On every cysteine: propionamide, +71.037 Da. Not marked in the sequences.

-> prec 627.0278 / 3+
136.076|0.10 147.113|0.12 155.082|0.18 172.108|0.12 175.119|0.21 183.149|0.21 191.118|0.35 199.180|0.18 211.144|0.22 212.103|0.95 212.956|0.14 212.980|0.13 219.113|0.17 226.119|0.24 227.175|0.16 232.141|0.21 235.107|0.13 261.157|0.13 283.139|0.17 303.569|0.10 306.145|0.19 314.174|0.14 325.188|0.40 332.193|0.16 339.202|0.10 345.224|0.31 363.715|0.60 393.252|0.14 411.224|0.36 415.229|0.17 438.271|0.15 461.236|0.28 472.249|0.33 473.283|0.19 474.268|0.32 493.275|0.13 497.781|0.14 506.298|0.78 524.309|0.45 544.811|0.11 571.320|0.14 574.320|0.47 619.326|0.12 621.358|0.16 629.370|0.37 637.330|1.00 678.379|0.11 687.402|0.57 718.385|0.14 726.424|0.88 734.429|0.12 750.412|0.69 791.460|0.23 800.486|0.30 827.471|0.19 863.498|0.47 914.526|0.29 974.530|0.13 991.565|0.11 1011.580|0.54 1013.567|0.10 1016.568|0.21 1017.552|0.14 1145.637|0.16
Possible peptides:
1. PIAEIPIGPQLLYEIGR 0.99
Chemical formula: C88H143N21O24 | Theoretical neutral mass: 1878.0615 Da | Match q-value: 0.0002 | Protein: Hydroxylysine kinase (HYKK, A5PJU6) | Species: Bos taurus | Residues the ladder does not order: P1-I2, A3-E4
Interpreted peaks: 136.08 = immonium Y | 155.08 = int. GP | 175.12 = y(1) | 183.15 = a(2) | 199.18 = int. LL-CO | 211.14 = b(2) | 226.12 = int. PQ | 227.18 = int. LL | 232.14 = y(2) | 283.14 = int. GPQ | 339.20 = int. PQL | 345.22 = y(3) | 411.22 = b(4) | 474.27 = y(4) | 493.28 = int. PIGPQ | 506.30 = b(5)-H2O | 524.31 = b(5) | 544.81 = y(9)^2 | 619.33 = y(5)-H2O | 621.36 = b(6) | 637.33 = y(5) | 678.38 = y(12)^2 | 726.42 = y(13)-NH3^2 | 750.41 = y(6) | 791.46 = b(8) | 863.50 = y(7) | 974.53 = y(8)-NH3 | 991.57 = y(8) | 1016.57 = b(10) | 1145.64 = y(10)

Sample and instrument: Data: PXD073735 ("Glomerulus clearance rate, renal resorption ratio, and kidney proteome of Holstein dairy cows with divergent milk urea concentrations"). In terms of species, the sample is from Bos taurus. The sample: strain: German Holstein; material: kidney cortex and medulla; medium: total mixed ration, 15% crude protein. The protein sample was treated with trypsin for digestion. Source instrument: Q Exactive HF.